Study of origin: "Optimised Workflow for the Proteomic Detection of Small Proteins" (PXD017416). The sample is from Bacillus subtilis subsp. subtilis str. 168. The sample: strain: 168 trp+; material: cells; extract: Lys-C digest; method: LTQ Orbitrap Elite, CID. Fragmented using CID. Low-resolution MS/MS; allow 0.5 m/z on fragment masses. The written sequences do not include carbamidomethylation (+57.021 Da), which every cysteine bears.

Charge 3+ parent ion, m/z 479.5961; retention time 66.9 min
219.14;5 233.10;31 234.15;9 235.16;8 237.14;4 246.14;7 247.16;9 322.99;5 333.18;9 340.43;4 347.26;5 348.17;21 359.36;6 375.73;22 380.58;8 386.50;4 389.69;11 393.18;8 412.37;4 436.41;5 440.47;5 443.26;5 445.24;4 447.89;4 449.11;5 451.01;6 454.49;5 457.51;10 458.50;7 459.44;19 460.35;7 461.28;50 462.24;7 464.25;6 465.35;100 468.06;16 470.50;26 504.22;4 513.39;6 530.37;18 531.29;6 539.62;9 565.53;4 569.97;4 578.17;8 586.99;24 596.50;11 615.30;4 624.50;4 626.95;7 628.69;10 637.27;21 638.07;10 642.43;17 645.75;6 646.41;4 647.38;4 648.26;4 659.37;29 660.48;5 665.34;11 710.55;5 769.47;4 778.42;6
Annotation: 246.14 [y2 +VK], 359.36 [y3 +L], 530.37 [y4 +K[Carbamyl]], 659.37 [y5 +E], 586.99 [y9++], 665.34 [b5], 333.18 [b5++], 778.42 [b6 +I], 389.69 [b6++], 539.62 [b8++ +EK[Carbamyl]], 596.50 [b9++ +L], 247.16 [b2-H2O], 237.14 [a2], 393.18 [a3], 531.29 [y4 isotope], 660.48 [y5 isotope]
Likeliest peptide: YTREDIEK[Carbamyl]LVK, strong, 90%
Error: -0.4 ppm
Intensity explained: 24%
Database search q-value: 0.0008
Source protein: Glutamine synthetase (glnA, P12425)
Location: 4-14
Species: Bacillus subtilis
Measured neutral mass: 1435.766 Da